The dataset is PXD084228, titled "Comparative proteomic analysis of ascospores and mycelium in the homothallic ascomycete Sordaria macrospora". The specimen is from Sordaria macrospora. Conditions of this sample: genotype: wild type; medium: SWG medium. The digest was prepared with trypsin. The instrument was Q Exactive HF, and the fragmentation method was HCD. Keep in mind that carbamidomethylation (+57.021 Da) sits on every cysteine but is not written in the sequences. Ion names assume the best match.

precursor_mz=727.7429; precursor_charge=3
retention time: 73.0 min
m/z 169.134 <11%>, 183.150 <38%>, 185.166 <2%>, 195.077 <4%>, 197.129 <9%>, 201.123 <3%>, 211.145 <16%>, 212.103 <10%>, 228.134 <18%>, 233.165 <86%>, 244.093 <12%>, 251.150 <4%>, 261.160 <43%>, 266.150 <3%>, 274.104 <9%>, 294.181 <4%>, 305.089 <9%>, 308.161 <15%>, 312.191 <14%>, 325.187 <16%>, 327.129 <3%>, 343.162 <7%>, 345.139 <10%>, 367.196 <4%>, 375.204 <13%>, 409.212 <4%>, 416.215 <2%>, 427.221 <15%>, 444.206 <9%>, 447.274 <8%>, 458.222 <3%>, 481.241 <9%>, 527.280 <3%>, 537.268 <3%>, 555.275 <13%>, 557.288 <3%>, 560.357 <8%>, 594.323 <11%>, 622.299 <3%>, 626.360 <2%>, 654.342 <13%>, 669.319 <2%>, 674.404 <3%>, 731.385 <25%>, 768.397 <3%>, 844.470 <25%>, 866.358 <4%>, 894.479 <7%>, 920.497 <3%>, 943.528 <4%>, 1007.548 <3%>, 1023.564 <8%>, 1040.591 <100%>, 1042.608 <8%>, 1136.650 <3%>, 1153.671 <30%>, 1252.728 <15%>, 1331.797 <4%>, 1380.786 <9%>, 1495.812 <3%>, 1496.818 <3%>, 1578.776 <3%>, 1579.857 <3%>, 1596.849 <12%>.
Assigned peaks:
367.20  y3+
481.24  y4+
594.32  y5+
731.39  y6+
844.47  y7+
943.53  y8+
1040.59  y9+
1153.67  y10+
1252.73  y11+
1380.79  y13+
1495.81  y14+
1596.85  y15+
261.16  b2+
375.20  b3+
1023.56  y9-NH3+
1136.65  y10-NH3+
1579.86  y15-NH3+
233.17  a2+
169.13  internal-PV-CO
183.15  internal-PI-CO
197.13  internal-PV
211.15  internal-PI
212.10  internal-NP
228.13  internal-LN
244.09  internal-DGA
251.15  internal-LH
274.10  internal-TDG
294.18  internal-PIT-H2O
312.19  internal-PIT
325.19  internal-LNP
343.16  internal-DGAV
345.14  internal-TDGA
427.22  internal-PITD
447.27  internal-PVLH
555.28  internal-PITDGA
560.36  internal-PVLHL
1496.82  y14+ isotope
Top candidate: FLNPITDGAVLPVLHLNGYK
Confidence: very high, 99%
Elemental formula: C103H161N25O27
Calculated mass: 2180.1994 Da
Backbone bonds with an ion: 14 of 19
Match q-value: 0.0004
Protein's organism: Sordaria macrospora
Order taken from the database: F1-L2, P4-I5, G8-A9, G18-K20